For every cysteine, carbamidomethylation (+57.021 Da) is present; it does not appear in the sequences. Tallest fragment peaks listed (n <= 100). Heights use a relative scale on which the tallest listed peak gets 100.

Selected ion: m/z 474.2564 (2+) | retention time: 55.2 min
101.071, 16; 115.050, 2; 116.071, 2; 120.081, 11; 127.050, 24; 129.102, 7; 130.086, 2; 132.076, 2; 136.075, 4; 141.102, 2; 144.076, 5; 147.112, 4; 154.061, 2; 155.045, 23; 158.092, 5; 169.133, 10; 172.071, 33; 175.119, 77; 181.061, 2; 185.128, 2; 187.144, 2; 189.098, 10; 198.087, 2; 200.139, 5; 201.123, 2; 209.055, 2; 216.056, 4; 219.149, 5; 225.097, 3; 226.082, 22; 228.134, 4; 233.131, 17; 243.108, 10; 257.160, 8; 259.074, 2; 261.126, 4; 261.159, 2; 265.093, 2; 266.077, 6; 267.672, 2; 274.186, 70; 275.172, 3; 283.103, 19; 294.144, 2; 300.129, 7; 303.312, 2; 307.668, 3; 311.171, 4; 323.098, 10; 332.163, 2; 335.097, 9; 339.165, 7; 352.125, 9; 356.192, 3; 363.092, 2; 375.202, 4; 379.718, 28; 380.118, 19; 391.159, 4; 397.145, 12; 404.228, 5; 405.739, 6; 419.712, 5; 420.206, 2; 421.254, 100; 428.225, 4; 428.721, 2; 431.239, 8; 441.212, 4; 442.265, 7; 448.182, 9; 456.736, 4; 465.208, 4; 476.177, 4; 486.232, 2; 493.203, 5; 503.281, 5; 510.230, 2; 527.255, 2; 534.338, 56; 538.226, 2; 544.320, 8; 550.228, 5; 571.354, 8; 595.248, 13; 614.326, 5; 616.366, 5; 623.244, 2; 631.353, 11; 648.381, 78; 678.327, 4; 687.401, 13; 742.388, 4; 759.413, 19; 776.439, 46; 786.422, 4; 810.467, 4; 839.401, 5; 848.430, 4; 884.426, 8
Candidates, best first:
#1 GNQNLFVR (99%)
Bonds covered: 6 of 7 | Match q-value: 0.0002 | Measured neutral mass: 946.498 Da
Ions assigned:
* 421.254 = y3
* 648.381 = y5
* 175.119 = y1
* 274.186 = y2
* 534.338 = y4
* 776.439 = y6
* 172.071 = b2
* 155.045 = b2-NH3
* 759.413 = y6-NH3
* 283.103 = b3-NH3
* 101.071 = imm Q
* 397.145 = b4-NH3
* 631.353 = y5-NH3
* 120.081 = imm F
* 243.108 = int. NQ
* 257.160 = y2-NH3
* 300.129 = b3
* 404.228 = y3-NH3
* 158.092 = y1-NH3
* 144.076 = a2
* 200.139 = int. NL-CO
* 375.202 = int. NLF
* 228.134 = int. NL
* 356.192 = int. QNL
* 510.230 = b5-NH3
* 261.159 = int. LF
* 527.255 = b5
* 154.061 = b2-H2O
* 267.672 = y4++
Probably co-isolated: M(ox)IALVEGAK (2+), giving y1 147.112, b2 261.126, y3 275.172, b3 332.163, y5 503.281, y6 616.366, y7 687.401

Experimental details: The protein sample was treated with trypsin for digestion. MS/MS acquired on Q Exactive HF.